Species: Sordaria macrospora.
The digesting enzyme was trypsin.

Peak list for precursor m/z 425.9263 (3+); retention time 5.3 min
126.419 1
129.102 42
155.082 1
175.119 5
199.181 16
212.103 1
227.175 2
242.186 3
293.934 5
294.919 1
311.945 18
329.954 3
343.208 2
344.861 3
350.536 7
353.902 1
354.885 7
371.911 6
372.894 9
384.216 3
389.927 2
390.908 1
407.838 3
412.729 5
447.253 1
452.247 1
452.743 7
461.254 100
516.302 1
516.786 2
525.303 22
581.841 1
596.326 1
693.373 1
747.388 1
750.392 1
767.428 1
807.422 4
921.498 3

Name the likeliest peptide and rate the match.
LIKPGGPGGRPAR [very high]

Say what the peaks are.
461.254 (y10²⁺); 525.303 (y11²⁺); 199.181 (a2); 350.536 (y11³⁺); 452.743 (y10-NH3²⁺); 412.729 (y9²⁺); 175.119 (y1); 807.422 (y9-NH3); 242.186 (int(IK)); 384.216 (y8²⁺); 921.498 (y10); 227.175 (b2); 343.208 (y3); 516.786 (y11-NH3²⁺); 155.082 (int(PG)); 581.841 (y12²⁺); 750.392 (y8-NH3); 212.103 (int(PGG)); 767.428 (y8); 693.373 (y7-NH3); 596.326 (y6-NH3)